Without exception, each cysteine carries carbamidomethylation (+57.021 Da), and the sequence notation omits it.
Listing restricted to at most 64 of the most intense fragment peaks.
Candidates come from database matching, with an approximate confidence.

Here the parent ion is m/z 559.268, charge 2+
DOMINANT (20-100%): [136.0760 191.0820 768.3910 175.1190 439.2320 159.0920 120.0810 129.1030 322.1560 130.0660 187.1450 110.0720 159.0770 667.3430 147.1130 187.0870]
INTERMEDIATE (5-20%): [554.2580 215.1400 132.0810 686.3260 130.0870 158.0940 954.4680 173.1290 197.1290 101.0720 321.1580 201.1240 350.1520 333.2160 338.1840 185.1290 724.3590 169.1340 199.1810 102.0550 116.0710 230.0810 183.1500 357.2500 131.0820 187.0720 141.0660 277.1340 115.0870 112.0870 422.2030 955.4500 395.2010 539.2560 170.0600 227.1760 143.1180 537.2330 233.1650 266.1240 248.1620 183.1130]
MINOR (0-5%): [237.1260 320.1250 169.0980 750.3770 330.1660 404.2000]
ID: YWTLDTYR (prob. 99%)
PTMs: none | Formula: C53H72N12O15 | Intensity explained: 49% | Protein match: Protein arginine N-methyltransferase 2 (ant-1, Q7SCW9) | Location: 414-421 | Taxon: Neurospora crassa | Neutral mass: 1116.521 Da | Order not fixed by the main ion series: none
Fragment annotation:
- R-NH3 immonium, 112.0870
- Y immonium, 136.0760
- y1-NH3, 158.0940
- W immonium, 159.0920
- y1, 175.1190
- int. TL-CO, 187.1450
- int. TL-H2O, 197.1290
- int. TL, 215.1400
- y2-NH3, 321.1580
- a2, 322.1560
- int. TLD, 330.1660
- y2, 338.1840
- b2, 350.1520
- y3-NH3, 422.2030
- y3, 439.2320
- y4-NH3, 537.2330
- y4, 554.2580
- y5, 667.3430
- y6-H2O, 750.3770
- y6, 768.3910
- y7, 954.4680

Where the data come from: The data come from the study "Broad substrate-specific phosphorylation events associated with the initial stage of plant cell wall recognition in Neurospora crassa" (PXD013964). This sample is of Neurospora crassa origin. Recorded for this sample: strain: FGSC 2489; genotype: wild type; medium: Vogel's salts, pre-grown on 2% sucrose; treatment: cellobiose; dose: 0.5%; time: 2 minute. For digestion, trypsin was used. Mass spectrometer: Q Exactive.